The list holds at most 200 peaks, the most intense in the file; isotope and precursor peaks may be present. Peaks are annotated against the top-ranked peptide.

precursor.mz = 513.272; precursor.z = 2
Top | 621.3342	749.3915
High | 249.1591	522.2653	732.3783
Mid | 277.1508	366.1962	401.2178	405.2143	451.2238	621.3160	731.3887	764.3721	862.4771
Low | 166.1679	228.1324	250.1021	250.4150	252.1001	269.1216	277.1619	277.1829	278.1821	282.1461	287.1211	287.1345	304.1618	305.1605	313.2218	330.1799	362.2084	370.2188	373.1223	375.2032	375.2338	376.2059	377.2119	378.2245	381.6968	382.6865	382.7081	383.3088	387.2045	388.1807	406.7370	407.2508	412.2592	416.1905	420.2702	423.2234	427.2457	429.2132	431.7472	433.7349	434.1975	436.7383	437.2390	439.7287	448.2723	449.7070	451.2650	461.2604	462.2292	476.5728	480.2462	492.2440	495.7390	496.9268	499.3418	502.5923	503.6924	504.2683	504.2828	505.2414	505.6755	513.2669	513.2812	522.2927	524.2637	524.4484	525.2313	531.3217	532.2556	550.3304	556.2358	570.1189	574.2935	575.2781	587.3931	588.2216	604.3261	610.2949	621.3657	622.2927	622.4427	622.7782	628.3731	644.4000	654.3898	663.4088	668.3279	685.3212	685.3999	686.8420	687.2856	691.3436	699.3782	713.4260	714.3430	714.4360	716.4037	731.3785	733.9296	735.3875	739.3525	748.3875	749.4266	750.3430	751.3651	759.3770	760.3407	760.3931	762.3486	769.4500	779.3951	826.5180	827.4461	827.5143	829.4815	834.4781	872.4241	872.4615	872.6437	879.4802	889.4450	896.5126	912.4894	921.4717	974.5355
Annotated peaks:
304.1618: y2 +ER
451.2238: y3 +F
522.2653: y4 +A
621.3342: y5 +V
749.3915: y6 +Q
375.2032: y6^2
862.4771: y7 +I
431.7472: y7^2
277.1508: b2 +YI
405.2143: b3 +Q
504.2828: b4 +V
287.1345: y2-NH3
434.1975: y3-NH3
505.2414: y4-NH3
731.3785: y6-H2O
732.3783: y6-NH3
366.1962: y6-H2O^2
423.2234: y7-NH3^2
387.2045: b3-H2O
388.1807: b3-NH3
249.1591: a2
377.2119: a3
504.2683: p-H2O^2
228.1324: internal-QV
Likeliest peptide: YIQVAFER
Probability correct: 0.99
PTMs: none | Explained intensity: 65% | Protein's organism: Saccharomyces cerevisiae | Residues the ladder does not order: E7-R8

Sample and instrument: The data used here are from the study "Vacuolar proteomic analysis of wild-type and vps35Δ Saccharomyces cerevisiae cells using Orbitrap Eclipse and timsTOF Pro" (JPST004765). The sample was taken from Saccharomyces cerevisiae. Label-free proteomics of vacuoles isolated from wild-type and vps35Δ (retromer-deficient) Saccharomyces cerevisiae BY4741 cells harvested at stationary phase. The aim is to identify retromer cargoes that accumulate on vacuoles when retromer fails and that promote vacuolar membrane curvature linked to lipid droplet degradation. Conditions of this sample: strain: BY4741; material: isolated vacuoles; genotype: wild type; time: stationary phase. Proteolysis was carried out with trypsin.